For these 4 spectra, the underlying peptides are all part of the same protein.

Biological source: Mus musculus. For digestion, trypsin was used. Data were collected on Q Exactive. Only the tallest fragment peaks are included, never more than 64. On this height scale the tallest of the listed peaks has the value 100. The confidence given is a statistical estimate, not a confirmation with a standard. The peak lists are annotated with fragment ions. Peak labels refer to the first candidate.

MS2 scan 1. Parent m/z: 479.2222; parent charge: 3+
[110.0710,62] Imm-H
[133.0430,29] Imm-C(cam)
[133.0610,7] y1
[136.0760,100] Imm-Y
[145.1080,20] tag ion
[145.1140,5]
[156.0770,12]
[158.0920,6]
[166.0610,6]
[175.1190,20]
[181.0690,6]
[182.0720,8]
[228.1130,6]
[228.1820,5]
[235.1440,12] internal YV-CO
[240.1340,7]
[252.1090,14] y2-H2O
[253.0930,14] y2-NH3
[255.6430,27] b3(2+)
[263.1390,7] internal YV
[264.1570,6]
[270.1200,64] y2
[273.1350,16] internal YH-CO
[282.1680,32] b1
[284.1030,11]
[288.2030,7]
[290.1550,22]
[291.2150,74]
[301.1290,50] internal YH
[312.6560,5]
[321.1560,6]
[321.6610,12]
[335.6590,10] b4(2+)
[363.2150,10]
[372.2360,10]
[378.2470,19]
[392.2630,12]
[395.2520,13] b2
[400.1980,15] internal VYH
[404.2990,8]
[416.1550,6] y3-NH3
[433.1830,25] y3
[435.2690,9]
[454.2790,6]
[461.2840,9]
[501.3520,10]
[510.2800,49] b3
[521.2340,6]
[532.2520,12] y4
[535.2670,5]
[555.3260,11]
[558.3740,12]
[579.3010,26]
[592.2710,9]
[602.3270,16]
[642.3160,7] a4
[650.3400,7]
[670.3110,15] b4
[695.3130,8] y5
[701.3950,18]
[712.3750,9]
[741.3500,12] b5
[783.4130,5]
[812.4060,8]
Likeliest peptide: [iTRAQ4plex]-HIDC[Carbamidomethyl]AYVYHN (confident)

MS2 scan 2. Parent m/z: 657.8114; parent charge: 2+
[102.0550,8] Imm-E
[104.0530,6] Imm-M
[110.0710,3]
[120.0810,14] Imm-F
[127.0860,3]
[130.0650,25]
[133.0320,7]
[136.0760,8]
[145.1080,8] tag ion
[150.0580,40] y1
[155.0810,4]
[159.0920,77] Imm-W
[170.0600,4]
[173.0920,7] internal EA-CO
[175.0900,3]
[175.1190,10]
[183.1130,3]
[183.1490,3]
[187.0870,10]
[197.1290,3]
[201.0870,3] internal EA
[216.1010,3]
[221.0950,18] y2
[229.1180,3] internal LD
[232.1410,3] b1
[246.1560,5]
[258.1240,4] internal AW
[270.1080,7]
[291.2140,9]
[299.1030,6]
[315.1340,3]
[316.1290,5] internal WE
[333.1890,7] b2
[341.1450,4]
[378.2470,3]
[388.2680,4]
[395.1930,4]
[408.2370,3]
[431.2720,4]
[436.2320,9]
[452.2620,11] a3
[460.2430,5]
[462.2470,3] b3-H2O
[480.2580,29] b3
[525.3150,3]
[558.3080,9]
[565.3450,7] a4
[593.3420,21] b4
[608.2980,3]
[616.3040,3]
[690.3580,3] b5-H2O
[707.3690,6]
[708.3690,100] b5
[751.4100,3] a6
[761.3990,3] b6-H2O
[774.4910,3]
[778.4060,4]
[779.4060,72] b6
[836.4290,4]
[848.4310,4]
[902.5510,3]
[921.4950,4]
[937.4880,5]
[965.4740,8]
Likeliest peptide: [iTRAQ4plex]-STFLDAWEAM (confident)

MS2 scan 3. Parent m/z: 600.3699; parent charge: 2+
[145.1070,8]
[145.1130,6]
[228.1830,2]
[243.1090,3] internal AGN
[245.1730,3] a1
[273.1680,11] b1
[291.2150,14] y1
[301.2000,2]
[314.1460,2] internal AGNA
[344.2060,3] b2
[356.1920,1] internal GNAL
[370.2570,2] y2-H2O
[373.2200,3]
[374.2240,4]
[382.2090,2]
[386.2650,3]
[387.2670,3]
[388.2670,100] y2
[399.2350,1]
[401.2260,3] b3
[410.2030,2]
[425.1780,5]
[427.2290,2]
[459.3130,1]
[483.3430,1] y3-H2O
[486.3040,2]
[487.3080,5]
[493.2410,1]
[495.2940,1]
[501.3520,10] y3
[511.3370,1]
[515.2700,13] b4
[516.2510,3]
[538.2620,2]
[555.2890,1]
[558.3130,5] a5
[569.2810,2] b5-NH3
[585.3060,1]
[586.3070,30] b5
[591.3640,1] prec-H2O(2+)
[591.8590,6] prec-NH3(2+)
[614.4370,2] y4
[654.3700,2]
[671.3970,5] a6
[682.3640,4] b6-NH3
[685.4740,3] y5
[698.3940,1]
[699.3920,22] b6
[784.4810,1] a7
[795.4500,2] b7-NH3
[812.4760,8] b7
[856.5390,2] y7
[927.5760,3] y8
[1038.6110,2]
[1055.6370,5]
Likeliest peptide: [iTRAQ4plex]-QAGNALLPK[iTRAQ4plex] (confident)

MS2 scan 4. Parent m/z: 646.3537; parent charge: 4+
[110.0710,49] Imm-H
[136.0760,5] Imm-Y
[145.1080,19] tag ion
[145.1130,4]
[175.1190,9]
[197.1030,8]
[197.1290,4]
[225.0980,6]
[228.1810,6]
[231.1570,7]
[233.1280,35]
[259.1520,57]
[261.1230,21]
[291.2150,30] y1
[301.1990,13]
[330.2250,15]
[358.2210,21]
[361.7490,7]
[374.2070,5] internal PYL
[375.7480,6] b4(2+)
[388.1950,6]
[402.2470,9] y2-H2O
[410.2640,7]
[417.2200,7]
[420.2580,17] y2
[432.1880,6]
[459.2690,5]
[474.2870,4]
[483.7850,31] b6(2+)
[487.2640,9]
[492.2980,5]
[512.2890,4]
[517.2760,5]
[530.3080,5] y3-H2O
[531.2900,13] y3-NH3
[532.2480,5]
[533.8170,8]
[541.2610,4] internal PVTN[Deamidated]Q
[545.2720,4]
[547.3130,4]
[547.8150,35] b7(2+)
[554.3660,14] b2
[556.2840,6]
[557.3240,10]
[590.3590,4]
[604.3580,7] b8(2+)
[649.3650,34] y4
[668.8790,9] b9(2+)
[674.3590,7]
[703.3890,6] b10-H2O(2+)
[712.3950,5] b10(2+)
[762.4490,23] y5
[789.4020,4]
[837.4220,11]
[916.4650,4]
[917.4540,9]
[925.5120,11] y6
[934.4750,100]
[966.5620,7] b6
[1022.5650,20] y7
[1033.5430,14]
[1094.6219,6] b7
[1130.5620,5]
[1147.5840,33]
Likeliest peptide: [iTRAQ4plex]-HK[iTRAQ4plex]PVTN[Deamidated]QIESHPYLTQEK[iTRAQ4plex] (confident)

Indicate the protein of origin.
Aldo-keto reductase family 1 member B7 (Akr1b7, P21300).

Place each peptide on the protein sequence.
HIDCAYVYHN (42-51), QAGNALLPK (117-125), STFLDAWEAM (136-145), HKPVTNQIESHPYLTQEK (178-195).

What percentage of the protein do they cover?
The peptides cover 47 of the 316 residues, i.e. 15%.